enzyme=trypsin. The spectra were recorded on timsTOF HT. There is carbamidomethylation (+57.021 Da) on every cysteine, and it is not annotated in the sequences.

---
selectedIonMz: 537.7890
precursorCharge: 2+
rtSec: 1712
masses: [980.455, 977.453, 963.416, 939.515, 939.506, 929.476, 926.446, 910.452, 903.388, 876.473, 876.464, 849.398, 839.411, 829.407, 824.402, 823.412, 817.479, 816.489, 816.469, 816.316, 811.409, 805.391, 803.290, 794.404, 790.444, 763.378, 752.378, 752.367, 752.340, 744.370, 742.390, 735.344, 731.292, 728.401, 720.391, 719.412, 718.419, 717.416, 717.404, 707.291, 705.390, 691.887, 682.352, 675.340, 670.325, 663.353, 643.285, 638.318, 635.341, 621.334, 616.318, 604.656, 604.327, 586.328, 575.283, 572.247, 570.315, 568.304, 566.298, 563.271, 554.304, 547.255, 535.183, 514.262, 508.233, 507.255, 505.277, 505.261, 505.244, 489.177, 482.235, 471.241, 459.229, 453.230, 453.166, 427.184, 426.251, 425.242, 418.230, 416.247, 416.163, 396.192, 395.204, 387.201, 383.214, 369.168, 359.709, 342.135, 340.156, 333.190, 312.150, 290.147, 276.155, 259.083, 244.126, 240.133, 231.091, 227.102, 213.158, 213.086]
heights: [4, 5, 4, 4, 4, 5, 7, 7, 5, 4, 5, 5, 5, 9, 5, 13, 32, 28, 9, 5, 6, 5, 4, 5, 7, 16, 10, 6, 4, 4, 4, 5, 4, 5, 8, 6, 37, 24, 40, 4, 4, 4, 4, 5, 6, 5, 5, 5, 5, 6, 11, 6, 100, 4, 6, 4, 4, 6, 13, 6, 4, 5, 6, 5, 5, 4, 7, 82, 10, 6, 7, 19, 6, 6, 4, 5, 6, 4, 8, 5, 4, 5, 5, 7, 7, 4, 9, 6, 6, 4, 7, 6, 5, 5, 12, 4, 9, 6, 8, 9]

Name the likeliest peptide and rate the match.
EEVIVSGVDK (0.98)

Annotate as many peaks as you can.
244.126: y2-H2O
340.156: b3-H2O
418.230: y4
453.230: b4-H2O
471.241: b4
505.261: y5
570.315: b5
586.328: y6-H2O
604.327: y6
717.416: y7
816.489: y8
910.452: b9-H2O

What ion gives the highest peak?
It is y6 at m/z 604.327: the last 6 residues (VSGVDK), charge 1+.

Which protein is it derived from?
50S ribosomal protein L6 (NEF87_003552, A0ABY6HUS0), residues 140 to 149.

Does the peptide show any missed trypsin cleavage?
Zero.